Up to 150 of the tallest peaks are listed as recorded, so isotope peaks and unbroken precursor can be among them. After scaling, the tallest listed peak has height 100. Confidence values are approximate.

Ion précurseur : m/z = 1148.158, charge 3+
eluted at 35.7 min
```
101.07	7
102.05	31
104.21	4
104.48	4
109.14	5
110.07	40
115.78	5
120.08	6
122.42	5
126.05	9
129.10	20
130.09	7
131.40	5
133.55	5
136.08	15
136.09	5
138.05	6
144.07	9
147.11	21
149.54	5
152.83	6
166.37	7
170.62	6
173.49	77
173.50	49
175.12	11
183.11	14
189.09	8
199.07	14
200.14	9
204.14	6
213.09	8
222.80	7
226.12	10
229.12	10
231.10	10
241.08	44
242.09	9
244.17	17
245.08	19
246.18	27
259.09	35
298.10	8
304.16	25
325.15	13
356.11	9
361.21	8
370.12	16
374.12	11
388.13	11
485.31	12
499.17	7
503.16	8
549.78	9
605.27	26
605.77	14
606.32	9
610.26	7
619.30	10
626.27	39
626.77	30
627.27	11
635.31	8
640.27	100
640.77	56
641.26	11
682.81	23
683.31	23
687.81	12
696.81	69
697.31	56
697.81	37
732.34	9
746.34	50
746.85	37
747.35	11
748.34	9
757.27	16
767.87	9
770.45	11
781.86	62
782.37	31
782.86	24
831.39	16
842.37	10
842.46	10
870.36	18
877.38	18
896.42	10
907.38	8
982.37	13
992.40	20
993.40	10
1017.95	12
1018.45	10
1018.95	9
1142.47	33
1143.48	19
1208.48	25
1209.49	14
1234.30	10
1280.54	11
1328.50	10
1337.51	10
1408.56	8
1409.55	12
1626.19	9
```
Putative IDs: {"C[+119.0041]GSGPVHISGQHLVAVEEDAESEDEEEEDVK": "80%"}
Observed mass: 3441.452 Da
Peak annotations: imm Q 101.07, imm E 102.05, imm H 110.07, y1-H2O 129.10, y1-NH3 130.09, y1 147.11, y2 246.18, int. EED-H2O 356.11, y3 361.21, int. EEE-H2O 370.12, int. EED 374.12, int. EEE 388.13, int. EDEE 503.16, y5 619.30, b12++ 640.27, b12++ 13C 640.77, b13-H2O++ 687.81, b13++ 696.81, b13++ 13C 697.31, b13++ 13C2 697.81, b14++ 746.34, b14++ 13C 746.85, b14++ 13C2 747.35, y6 748.34, b7 757.27, b15++ 781.86, b15++ 13C 782.37, b15++ 13C2 782.86, b16++ 831.39, a8 842.37, b8 870.36, y7 877.38, y8 992.40, b19++ 1017.95, b19++ 13C 1018.45, b19++ 13C2 1018.95, b11 1142.47, b11 13C 1143.48, y10 1208.48, y11 1337.51, y12 1408.56

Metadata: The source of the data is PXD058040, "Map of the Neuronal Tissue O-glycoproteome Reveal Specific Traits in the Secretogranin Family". The biological material was derived from Homo sapiens. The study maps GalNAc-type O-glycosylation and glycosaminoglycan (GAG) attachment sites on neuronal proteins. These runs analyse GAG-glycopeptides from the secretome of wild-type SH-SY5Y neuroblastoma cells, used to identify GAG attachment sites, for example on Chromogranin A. Sample details: strain: SH-SY5Y; material: conditioned culture medium (secretome); genotype: wild type; medium: serum-free RPMI. The protease here was trypsin. These are HCD spectra acquired on Orbitrap Fusion.